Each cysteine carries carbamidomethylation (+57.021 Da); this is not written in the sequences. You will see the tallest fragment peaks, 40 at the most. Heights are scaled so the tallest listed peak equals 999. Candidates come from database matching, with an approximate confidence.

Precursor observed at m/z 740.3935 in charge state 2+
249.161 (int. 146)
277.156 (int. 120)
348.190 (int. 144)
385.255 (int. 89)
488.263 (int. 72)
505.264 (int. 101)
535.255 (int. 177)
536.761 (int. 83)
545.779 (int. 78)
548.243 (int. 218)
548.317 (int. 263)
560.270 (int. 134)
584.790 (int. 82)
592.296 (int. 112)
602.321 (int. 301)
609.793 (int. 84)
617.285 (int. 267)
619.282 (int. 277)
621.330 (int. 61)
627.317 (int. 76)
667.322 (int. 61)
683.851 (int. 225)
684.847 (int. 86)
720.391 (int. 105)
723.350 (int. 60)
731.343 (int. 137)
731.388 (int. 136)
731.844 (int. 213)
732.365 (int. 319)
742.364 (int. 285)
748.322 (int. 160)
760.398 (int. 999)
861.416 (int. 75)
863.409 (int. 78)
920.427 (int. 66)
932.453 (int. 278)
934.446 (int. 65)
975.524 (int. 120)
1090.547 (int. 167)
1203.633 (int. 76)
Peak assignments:
  249.161 a2
  277.156 b2
  385.255 y3
  488.263 y8++
  505.264 b4
  545.779 y9++
  548.317 y4
  592.296 b5
  602.321 y10++
  683.851 y11++
  720.391 b6
  731.388 prec-H2O++
  760.398 y6
  975.524 y8
  1090.547 y9
  1203.633 y10
Putative peptide: LYIDSKPDYPLR
Posterior probability: 0.99
PTMs: none; Formula: C69H106N16O20; Theoretical neutral mass: 1478.7769 Da; Intensity explained: 47%; Cleavages seen: 8 of 11; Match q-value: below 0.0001; Precursor neutral mass: 1478.772 Da; Residues whose order the peaks leave open: P7-D8, P10-R12

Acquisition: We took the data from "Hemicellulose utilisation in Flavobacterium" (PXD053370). The sample was taken from Flavobacterium sp. F52. The sample: strain: DSM2064 (UW101); material: whole cells; medium: minimal A medium with xyloglucan. Digestion enzyme: trypsin. For these measurements the instrument was Orbitrap Fusion.